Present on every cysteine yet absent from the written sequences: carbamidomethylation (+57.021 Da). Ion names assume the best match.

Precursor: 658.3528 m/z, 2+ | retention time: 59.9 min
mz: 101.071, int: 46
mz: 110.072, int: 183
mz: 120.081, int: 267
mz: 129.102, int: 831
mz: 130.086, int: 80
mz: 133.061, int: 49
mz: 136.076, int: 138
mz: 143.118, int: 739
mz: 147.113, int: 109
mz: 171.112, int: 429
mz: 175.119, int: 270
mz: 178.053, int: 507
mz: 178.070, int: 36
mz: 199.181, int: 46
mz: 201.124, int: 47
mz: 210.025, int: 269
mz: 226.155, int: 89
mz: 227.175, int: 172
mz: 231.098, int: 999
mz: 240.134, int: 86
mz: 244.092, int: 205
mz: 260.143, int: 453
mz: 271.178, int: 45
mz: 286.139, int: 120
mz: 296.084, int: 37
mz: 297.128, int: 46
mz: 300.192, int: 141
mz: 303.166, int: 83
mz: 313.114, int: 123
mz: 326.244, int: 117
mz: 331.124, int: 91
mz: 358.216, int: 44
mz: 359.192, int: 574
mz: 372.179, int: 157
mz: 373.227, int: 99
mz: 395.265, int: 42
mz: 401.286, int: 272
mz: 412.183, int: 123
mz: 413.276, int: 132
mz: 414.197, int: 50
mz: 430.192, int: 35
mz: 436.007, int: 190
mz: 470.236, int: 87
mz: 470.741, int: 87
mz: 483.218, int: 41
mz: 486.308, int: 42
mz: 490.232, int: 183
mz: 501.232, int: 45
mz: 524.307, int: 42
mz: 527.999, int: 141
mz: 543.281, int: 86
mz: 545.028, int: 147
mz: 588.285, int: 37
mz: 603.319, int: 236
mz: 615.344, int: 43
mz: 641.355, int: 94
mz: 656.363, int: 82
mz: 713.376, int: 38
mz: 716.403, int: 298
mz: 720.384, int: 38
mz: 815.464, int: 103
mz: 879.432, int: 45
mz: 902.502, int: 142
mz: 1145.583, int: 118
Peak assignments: 231.10 -> y2; 359.19 -> y3; 490.23 -> y4; 603.32 -> y5; 716.40 -> y6; 815.46 -> y7; 902.50 -> y8; 1145.58 -> y10; 171.11 -> b2; 286.14 -> b3; 414.20 -> b4; 501.23 -> b5; 713.38 -> b7; 483.22 -> b5-H2O; 143.12 -> a2; 300.19 -> internal-SVL; 313.11 -> internal-DQS-H2O; 326.24 -> internal-VLL; 331.12 -> internal-DQS; 358.22 -> internal-LLM; 373.23 -> internal-LMK; 413.28 -> internal-SVLL; 430.19 -> internal-VDQS; 486.31 -> internal-LLMK; 101.07 -> imm(Q)
What it could be: {"AVDQSVLLMKPD": 0.99}
PTMs: none
Formula: C57H98N14O19S
Monoisotopic mass: 1314.6853 Da
Share of listed intensity explained: 46%
Bond coverage: 9 of 11
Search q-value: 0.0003
Order taken from the database: A1-V2, P11-D12

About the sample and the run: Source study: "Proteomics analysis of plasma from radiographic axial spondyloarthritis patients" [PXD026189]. Sample organism: Homo sapiens. Experimental condition: material: depleted plasma; time: baseline; treatment: none (pre-treatment); clinical group: axial spondyloarthritis, non-responder. Peptides were produced with trypsin as the protease. MS/MS acquired on Q Exactive HF.